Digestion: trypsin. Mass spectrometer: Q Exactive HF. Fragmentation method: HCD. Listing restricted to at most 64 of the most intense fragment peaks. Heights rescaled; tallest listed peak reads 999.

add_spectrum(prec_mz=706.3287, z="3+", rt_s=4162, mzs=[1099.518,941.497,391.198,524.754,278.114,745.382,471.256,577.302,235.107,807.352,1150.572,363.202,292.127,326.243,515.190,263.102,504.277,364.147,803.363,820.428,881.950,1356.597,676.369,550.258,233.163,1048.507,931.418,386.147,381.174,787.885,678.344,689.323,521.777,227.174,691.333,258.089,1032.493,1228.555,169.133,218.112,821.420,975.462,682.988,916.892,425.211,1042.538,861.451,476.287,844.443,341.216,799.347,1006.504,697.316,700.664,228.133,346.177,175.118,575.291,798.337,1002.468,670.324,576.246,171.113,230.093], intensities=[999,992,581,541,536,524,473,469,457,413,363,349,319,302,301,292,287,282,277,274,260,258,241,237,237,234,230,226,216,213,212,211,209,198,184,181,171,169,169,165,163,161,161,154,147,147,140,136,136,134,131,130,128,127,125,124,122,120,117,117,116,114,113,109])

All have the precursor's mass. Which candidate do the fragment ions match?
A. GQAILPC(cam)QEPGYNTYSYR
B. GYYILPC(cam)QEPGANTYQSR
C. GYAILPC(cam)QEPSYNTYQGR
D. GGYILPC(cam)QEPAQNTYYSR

Candidate D: GGYILPC(cam)QEPAQNTYYSR.

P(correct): 99%
Labelled peaks: 175.118 -> y1, 425.211 -> y3, 689.323 -> y5, 803.363 -> y6, 931.418 -> y7, 1002.468 -> y8, 1099.518 -> y9, 550.258 -> y9^2+, 1228.555 -> y10, 1356.597 -> y11, 807.352 -> y13^2+, 278.114 -> b3, 391.198 -> b4, 504.277 -> b5, 798.337 -> y13-H2O^2+, 363.202 -> a4, 476.287 -> a5, 700.664 -> prec-NH3^3+, 386.147 -> internal PC(cam)Q, 515.190 -> internal PC(cam)QE